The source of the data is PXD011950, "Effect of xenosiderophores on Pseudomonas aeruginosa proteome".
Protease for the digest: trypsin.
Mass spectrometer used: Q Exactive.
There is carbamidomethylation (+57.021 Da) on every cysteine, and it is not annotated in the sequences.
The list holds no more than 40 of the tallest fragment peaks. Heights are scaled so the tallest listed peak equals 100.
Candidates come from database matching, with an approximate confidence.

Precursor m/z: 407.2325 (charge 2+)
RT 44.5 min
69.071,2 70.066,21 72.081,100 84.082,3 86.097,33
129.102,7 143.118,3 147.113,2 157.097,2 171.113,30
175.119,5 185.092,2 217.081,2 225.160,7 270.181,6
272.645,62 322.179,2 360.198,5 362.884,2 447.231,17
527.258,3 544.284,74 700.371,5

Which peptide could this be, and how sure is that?
* IGVPSANR (almost certain)

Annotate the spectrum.
70.07 P immonium
72.08 V immonium
86.10 L/I immonium
129.10 GV-CO internal
143.12 a2
157.10 GV internal
171.11 b2
175.12 y1
185.09 PS internal
270.18 b3
272.65 y5(2+)
322.18 y6(2+)
360.20 y3
447.23 y4
527.26 y5-NH3
544.28 y5
700.37 y7

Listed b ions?
b2 and b3.

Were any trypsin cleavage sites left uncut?
No missed sites.

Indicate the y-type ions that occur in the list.
y1, y3, y4, y5, y6 and y7.